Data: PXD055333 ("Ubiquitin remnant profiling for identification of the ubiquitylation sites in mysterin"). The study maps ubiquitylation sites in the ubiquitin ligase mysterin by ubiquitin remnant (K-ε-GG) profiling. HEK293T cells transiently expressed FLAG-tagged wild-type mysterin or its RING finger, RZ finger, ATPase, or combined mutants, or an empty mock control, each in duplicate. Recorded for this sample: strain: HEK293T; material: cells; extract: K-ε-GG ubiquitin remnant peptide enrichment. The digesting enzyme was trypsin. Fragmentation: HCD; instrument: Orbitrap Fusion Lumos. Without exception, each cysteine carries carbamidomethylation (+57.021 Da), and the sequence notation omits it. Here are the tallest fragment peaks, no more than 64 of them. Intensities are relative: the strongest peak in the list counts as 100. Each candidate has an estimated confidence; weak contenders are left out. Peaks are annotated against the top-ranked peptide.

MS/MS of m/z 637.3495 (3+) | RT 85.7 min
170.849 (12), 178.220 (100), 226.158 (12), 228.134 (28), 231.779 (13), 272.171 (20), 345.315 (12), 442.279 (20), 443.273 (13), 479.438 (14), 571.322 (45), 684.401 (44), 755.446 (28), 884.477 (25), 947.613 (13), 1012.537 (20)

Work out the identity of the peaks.
272.171 -> y_2 +PR | 442.279 -> y_4 +AV | 571.322 -> y_5 +E | 684.401 -> y_6 +L | 755.446 -> y_7 +A | 884.477 -> y_8 +E | 1012.537 -> y_9 +Q | 228.134 -> b_2 +LN

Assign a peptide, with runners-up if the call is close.
1) LNESK[GG]LVQEALEAVPR, 0.99